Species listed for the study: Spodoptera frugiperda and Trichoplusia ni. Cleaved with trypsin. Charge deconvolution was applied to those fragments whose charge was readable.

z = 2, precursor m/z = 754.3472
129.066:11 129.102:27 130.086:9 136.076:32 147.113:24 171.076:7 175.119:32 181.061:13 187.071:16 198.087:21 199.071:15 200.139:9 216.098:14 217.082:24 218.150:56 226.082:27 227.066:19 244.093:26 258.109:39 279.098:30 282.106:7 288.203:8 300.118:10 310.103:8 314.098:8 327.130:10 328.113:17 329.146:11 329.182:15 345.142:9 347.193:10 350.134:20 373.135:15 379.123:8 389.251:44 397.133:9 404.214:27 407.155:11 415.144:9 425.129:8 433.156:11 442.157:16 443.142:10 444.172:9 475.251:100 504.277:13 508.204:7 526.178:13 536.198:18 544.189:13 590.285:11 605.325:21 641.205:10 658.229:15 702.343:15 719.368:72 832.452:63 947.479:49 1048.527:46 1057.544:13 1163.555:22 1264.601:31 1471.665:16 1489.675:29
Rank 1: QDTDTDINTDTLR - 99%
Mods: none
Matched intensity: 49%
Backbone bonds with an ion: 11 of 12
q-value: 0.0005
Residues the ladder does not order: Q1-D2
Ions assigned:
m/z 175.119: y1
m/z 288.203: y2
m/z 389.251: y3
m/z 504.277: y4
m/z 605.325: y5
m/z 719.368: y6
m/z 832.452: y7
m/z 947.479: y8
m/z 1048.527: y9
m/z 1163.555: y10
m/z 1264.601: y11
m/z 244.093: b2
m/z 345.142: b3
m/z 702.343: y6-NH3
m/z 226.082: b2-H2O
m/z 227.066: b2-NH3
m/z 327.130: b3-H2O
m/z 328.113: b3-NH3
m/z 442.157: b4-H2O
m/z 443.142: b4-NH3
m/z 544.189: b5-NH3
m/z 658.229: b6-H2O
m/z 216.098: a2
m/z 199.071: int. DT-H2O
m/z 217.082: int. DT
m/z 329.182: int. INT
m/z 433.156: int. DTDT